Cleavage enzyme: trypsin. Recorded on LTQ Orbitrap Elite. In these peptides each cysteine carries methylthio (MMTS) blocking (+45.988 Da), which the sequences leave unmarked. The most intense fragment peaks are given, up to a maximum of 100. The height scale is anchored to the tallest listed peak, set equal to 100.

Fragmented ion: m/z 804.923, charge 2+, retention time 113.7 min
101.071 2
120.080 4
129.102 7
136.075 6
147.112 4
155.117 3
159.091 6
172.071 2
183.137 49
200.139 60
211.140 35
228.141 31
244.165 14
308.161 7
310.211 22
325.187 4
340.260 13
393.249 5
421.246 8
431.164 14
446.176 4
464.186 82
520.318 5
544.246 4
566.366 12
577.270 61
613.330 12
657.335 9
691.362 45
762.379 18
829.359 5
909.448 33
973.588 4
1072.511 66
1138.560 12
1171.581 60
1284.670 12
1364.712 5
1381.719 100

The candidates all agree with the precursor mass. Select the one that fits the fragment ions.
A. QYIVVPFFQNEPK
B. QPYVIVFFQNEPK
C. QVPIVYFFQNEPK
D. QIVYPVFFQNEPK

Choice C (QVPIVYFFQNEPK).

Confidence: confident
Marked peaks: {"101.071": "a1", "120.080": "Imm-F", "129.102": "y1-H2O", "136.075": "Imm-Y", "147.112": "y1", "200.139": "a2", "244.165": "y2", "308.161": "b3-NH3", "310.211": "int VPI", "325.187": "b3", "421.246": "b4-NH3", "520.318": "b5-NH3", "691.362": "y11^2+", "762.379": "y6", "909.448": "y7", "1072.511": "y8", "1171.581": "y9", "1284.670": "y10", "1381.719": "y11"}